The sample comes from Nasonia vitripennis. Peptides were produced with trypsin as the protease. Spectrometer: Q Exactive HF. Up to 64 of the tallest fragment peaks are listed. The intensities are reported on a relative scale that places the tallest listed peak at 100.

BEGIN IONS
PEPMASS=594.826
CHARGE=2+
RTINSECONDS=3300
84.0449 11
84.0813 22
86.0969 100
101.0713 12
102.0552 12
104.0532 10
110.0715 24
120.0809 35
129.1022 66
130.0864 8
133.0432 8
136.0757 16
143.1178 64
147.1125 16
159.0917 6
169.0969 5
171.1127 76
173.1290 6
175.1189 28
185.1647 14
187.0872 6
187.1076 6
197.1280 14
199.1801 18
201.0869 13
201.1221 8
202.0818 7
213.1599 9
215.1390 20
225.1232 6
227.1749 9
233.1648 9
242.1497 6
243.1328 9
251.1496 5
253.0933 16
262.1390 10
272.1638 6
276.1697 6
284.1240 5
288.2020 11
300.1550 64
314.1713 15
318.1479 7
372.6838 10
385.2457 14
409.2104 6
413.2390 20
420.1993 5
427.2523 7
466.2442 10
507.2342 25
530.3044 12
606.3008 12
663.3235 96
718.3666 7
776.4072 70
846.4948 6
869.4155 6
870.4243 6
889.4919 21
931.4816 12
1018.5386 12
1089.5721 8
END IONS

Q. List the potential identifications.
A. VAEILGVSNMR
Reliability: high, 99%
Competing matches: none

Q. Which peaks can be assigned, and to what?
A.
84.0449: E-H2O immonium
86.0969: L/I immonium
102.0552: E immonium
104.0532: M immonium
143.1178: a2
169.0969: internal VS-H2O
171.1127: b2
175.1189: y1
187.1076: internal VS
199.1801: internal IL-CO
201.0869: internal AE
202.0818: internal SN
215.1390: internal EI-CO
225.1232: internal EI-H2O
227.1749: internal IL
243.1328: internal EI
272.1638: a3
300.1550: b3
314.1713: internal AEI
385.2457: a4
413.2390: b4
420.1993: y3
427.2523: internal AEIL
507.2342: y4
606.3008: y5
663.3235: y6
776.4072: y7
889.4919: y8
1018.5386: y9
1089.5721: y10